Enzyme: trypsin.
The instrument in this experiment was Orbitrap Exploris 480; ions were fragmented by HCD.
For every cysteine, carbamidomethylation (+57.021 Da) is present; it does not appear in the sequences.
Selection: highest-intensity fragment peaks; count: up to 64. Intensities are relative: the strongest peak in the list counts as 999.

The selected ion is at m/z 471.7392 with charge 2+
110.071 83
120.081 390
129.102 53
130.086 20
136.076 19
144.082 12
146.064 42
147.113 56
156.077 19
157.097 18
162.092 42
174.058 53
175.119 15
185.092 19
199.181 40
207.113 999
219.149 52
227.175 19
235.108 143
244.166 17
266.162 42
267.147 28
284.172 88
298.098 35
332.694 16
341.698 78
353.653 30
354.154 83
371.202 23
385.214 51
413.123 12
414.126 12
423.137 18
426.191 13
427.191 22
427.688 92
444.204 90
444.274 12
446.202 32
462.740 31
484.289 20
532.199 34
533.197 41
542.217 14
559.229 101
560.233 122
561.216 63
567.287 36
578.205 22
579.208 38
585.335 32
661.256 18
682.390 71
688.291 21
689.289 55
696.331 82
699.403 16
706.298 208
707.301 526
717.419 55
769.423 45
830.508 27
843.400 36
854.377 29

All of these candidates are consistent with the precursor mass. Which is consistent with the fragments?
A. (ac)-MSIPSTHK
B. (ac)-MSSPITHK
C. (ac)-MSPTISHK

(ac)-MSPTISHK, listed as C.

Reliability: 0.99
Assigned peaks: [(284.17, "y_2"), (110.07, "immonium H"), (341.70, "y_6²⁺"), (682.39, "y_6"), (147.11, "y_1"), (129.10, "y_1-H2O"), (174.06, "b_1"), (385.21, "y_7²⁺"), (769.42, "y_7"), (266.16, "y_2-H2O"), (146.06, "a_1"), (585.34, "y_5"), (267.15, "y_2-NH3"), (371.20, "y_3"), (484.29, "y_4"), (130.09, "y_1-NH3"), (332.69, "y_6-H2O²⁺")]